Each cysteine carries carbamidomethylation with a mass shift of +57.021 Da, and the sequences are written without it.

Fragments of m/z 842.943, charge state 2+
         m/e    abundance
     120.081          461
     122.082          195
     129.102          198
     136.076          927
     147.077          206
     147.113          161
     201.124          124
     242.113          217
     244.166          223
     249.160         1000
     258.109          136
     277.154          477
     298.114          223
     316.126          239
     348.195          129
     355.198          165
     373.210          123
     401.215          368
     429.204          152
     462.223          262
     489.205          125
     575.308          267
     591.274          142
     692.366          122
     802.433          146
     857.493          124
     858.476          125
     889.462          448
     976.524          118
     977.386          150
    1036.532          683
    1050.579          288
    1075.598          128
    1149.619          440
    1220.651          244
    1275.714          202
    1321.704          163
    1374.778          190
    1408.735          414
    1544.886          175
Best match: YLSTALFSNILDEAK, 0.99
Modifications: none
Formula: C77H121N17O25
Calculated monoisotopic mass: 1683.8720 Da
Share of listed intensity explained: 62%
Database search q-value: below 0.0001
Protein match: Cysteine synthase (CYS, D7G5F6)
Order taken from the database: Y1-L2, N9-I10, D12-A14
Peak identities:
y1: 147.113
y4: 462.223
y5: 575.308
y7: 802.433
y8: 889.462
y9: 1036.532
y10: 1149.619
y11: 1220.651
y12: 1321.704
y13: 1408.735
b2: 277.154
y1-H2O: 129.102
y2-NH3: 201.124
a2: 249.160
internal LFS: 348.195
internal LSTA: 373.210
Imm-F: 120.081
Imm-Y: 136.076

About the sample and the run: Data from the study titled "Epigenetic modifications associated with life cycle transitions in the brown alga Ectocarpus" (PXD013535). The sample is from Ectocarpus siliculosus. Sample details: strain: Ec32; material: histones from isolated nuclei; extract: acid-extracted histones, SDS-PAGE gel band, protease digest. The sample was digested using trypsin. For these measurements the instrument was Q Exactive HF-X and fragmentation was done by HCD.